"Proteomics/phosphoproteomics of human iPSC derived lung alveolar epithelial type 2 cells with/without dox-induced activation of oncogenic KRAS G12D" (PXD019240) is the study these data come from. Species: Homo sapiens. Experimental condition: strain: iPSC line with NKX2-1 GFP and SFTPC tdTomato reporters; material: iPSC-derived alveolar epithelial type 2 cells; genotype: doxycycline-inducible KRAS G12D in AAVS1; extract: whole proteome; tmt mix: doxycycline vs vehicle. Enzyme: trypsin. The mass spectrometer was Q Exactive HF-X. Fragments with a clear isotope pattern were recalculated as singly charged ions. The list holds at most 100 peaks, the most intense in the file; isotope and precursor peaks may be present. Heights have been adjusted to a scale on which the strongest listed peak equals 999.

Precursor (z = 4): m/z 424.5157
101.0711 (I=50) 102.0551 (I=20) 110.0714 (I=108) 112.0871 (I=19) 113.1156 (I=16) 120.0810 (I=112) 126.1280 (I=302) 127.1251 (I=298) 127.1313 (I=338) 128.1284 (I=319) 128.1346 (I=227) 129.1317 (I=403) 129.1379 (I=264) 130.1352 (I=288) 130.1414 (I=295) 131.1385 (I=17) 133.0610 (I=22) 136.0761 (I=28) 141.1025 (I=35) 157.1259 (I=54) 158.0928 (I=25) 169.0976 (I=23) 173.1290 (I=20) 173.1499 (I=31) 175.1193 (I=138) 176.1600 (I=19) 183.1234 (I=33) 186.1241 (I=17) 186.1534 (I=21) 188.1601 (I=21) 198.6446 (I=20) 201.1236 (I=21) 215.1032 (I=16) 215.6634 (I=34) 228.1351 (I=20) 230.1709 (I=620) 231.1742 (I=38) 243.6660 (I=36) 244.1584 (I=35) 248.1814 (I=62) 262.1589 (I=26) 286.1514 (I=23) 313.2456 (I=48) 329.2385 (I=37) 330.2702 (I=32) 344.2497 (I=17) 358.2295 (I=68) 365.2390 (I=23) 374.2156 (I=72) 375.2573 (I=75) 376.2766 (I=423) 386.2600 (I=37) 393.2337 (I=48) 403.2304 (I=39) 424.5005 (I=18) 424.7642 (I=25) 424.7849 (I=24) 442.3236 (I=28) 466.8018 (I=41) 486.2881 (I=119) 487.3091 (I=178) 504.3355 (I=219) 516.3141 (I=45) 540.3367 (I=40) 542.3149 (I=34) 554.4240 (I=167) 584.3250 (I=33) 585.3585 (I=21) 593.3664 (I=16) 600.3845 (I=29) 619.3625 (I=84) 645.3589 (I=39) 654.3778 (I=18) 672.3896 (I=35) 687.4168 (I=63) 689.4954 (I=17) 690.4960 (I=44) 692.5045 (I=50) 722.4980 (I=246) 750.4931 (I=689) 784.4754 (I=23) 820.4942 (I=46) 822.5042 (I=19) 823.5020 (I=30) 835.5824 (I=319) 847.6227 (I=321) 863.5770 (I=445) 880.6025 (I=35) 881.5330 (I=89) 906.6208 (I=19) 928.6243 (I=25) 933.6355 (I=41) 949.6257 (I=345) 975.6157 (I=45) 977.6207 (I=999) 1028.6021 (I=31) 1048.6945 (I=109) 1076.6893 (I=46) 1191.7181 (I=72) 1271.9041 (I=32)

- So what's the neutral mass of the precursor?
  Neutral mass = 4 × (m/z − 1.00728) = 1694.034 Da.

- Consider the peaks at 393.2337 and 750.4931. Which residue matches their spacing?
  Spacing 357.2594 -> lysine (K) with a TMT 6/10/11-plex tag, residue mass 357.2579.

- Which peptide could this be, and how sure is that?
  [TMT6plex]-YK[TMT6plex]LNVDQK[TMT6plex] (prob. 99%)

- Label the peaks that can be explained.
  376.2766 = y1, 504.3355 = y2, 619.3625 = y3, 393.2337 = b1, 750.4931 = b2, 863.5770 = b3, 977.6207 = b4, 1076.6893 = b5, 1191.7181 = b6, 487.3091 = y2-NH3, 244.1584 = y2-NH3(2+), 365.2390 = a1, 722.4980 = a2, 835.5824 = a3, 949.6257 = a4, 1048.6945 = a5, 215.1032 = internal-VD, 228.1351 = internal-LN, 101.0711 = imm. Q, 136.0761 = imm. Y, 230.1709 = tag ion, 126.1280 = reporter, 127.1251 = reporter, 127.1313 = reporter, 128.1284 = reporter, 128.1346 = reporter, 129.1317 = reporter, 129.1379 = reporter, 130.1352 = reporter, 130.1414 = reporter, 131.1385 = reporter, 231.1742 = tag ion 13C

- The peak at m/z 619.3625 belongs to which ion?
  mz=619.3625; ion=y3; description=the last 3 residues (DQK), charge 1+